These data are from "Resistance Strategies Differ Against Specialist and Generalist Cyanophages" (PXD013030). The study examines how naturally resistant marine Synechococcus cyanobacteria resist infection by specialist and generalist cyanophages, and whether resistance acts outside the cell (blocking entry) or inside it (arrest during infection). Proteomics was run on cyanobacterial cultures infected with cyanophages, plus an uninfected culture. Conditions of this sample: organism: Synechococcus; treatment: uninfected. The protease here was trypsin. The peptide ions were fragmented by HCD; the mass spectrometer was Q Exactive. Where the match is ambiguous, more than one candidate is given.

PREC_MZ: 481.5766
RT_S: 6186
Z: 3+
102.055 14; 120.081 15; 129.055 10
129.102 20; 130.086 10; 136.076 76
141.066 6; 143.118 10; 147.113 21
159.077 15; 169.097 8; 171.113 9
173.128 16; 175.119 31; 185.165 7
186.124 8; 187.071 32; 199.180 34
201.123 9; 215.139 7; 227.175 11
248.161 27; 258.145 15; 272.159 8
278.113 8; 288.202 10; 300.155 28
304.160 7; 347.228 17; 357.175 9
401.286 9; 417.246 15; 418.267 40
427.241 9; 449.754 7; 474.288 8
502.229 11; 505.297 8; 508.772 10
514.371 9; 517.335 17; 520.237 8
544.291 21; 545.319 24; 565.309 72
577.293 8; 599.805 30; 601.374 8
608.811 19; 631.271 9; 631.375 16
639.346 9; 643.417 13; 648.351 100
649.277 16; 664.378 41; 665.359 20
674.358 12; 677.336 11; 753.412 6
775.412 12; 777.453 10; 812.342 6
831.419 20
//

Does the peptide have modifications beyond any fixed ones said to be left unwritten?
No.

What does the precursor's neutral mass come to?
The m/z less the proton mass (1.00728), all multiplied by 3, is 1441.708 Da.

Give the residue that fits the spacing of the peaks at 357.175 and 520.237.
Gap of 163.062 observed, consistent with residue mass 163.063 for tyrosine (Y).

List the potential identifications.
TPASYEYNVAVTK
ID confidence: confident, 99%

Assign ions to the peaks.
imm E = 102.055, y1-H2O = 129.102, y1-NH3 = 130.086, imm Y = 136.076, y1 = 147.113, a2 = 171.113, y4-NH3^2 = 201.123, y2 = 248.161, internal AVT = 272.159, y3 = 347.228, b4 = 357.175, y4 = 418.267, b5-H2O = 502.229, y5 = 517.335, b5 = 520.237, b6-H2O = 631.271, y6 = 631.375, b6 = 649.277, b7 = 812.342

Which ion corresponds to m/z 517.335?
m/z 517.335: y5, the last 5 residues (VAVTK), charge 1+.

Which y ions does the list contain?
y1, y2, y3, y4, y5 and y6.

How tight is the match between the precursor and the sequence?
Theoretical m/z 481.5769; mass error -0.7 ppm.